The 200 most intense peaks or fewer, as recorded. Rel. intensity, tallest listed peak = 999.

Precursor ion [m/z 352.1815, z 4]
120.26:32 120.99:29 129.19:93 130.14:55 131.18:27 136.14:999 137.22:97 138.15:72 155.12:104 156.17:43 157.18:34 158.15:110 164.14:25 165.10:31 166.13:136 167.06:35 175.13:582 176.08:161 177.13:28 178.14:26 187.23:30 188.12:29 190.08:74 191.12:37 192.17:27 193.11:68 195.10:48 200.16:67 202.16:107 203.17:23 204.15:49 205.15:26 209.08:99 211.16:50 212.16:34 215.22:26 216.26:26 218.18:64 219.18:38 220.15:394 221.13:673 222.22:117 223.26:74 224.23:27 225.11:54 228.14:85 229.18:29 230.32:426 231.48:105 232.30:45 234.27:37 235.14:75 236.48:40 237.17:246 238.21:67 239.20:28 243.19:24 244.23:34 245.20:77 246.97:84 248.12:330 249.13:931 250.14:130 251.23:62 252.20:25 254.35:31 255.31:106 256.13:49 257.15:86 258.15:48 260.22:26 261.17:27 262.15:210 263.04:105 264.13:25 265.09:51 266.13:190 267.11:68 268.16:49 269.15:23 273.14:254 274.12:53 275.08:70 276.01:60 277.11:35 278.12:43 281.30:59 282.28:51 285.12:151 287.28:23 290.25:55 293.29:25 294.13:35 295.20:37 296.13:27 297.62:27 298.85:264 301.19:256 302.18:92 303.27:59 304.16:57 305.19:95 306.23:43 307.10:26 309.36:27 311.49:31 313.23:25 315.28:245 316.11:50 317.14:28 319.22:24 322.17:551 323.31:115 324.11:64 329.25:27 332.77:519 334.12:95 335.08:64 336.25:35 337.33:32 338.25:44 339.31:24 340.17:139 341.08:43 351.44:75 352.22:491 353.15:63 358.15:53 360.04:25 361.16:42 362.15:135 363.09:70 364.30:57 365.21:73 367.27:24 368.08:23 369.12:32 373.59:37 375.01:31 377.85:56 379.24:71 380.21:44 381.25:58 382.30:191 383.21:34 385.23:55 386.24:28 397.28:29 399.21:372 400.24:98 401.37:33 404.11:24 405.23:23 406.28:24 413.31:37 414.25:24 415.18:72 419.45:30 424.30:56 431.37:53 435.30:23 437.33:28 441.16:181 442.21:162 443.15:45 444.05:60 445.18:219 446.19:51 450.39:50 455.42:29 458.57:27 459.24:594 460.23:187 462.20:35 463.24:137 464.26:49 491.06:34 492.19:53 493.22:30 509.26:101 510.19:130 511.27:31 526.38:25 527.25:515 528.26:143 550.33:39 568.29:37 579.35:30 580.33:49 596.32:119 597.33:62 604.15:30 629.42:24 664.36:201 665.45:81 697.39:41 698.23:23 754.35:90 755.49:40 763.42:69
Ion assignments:
m/z 175.13: y1 +R
m/z 262.15: y2 +S
m/z 399.21: y3 +H
m/z 527.25: y4 +Q
m/z 664.36: y5 +H
m/z 332.77: y5(2+)
m/z 763.42: y6 +V
m/z 266.13: b2 +QH
m/z 379.24: b3 +I
m/z 322.17: b5(2+) +TY
m/z 509.26: y4-H2O
m/z 248.12: b2-H2O
m/z 362.15: b3-NH3
m/z 463.24: b4-NH3
m/z 382.30: y6(2+) or b9(3+)
m/z 136.14: Imm-Y
m/z 400.24: y3 M+1
m/z 464.26: b4-NH3 M+1
m/z 528.26: y4 M+1
m/z 665.45: y5 M+1
Putative IDs:
1) QHITYVHQHSR - 99%
PTMs: none
Molecular formula: C61H92N22O17
Monoisotopic mass: 1404.7011 Da
Error: -3.0 ppm
Bond coverage: 8 of 10
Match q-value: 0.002
Taxon: Homo sapiens
Precursor neutral mass: 1404.697 Da

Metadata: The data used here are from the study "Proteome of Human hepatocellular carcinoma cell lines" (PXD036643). Biological source: Homo sapiens. Conditions of this sample: run type: fraction series; strain: HCCLM3; material: cultured cells; health: hepatocellular carcinoma; medium: DMEM with 10% fetal bovine serum; extract: whole-cell lysate tryptic peptides, high-pH reversed-phase fractionated; fraction: 3. Proteolysis was carried out with trypsin. Spectra were recorded on Q Exactive HF using HCD fragmentation. Fragment m/z values are accurate only to about 0.5.